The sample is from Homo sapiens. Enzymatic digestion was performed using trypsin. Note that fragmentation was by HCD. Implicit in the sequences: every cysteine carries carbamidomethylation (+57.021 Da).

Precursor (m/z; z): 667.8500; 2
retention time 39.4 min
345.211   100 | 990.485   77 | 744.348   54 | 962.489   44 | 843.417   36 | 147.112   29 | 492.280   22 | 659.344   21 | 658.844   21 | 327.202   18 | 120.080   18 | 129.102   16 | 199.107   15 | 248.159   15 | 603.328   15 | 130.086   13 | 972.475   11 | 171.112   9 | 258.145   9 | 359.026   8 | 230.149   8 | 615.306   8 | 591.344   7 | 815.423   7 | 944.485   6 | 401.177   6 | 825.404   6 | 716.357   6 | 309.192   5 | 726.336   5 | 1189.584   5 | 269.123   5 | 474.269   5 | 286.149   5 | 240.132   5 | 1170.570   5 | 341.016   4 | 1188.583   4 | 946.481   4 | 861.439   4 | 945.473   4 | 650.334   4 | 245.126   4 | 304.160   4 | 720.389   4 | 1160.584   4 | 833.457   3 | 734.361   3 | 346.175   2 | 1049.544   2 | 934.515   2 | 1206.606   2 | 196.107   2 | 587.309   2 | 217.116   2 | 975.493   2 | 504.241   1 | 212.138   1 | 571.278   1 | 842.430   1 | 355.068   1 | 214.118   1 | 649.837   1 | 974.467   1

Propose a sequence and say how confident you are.
(+43.01)-ELDTIEVFPTK (fairly confident)

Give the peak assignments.
* 120.08 = imm. F
* 129.10 = y1-H2O
* 130.09 = y1-NH3
* 147.11 = y1
* 171.11 = internal PT-CO
* 199.11 = internal PT
* 230.15 = y2-H2O
* 245.13 = internal FP
* 248.16 = y2
* 258.15 = a2
* 327.20 = y3-H2O
* 345.21 = y3
* 346.18 = internal FPT
* 474.27 = y4-H2O
* 492.28 = y4
* 591.34 = y5
* 615.31 = b5
* 658.84 = parent-H2O^2
* 659.34 = parent-NH3^2
* 720.39 = y6
* 726.34 = b6-H2O
* 744.35 = b6
* 825.40 = b7-H2O
* 843.42 = b7
* 934.52 = y8
* 972.48 = b8-H2O
* 990.49 = b8
* 1049.54 = y9
* 1160.58 = a10
* 1170.57 = b10-H2O
* 1188.58 = b10
* 1189.58 = b10 13C

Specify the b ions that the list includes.
b5, b6, b7, b8 and b10.

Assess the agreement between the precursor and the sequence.
Computed m/z 667.8456, giving +6.7 ppm error.

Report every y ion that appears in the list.
y1, y2, y3, y4, y5, y6, y8 and y9.

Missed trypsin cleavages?
The peptide contains none.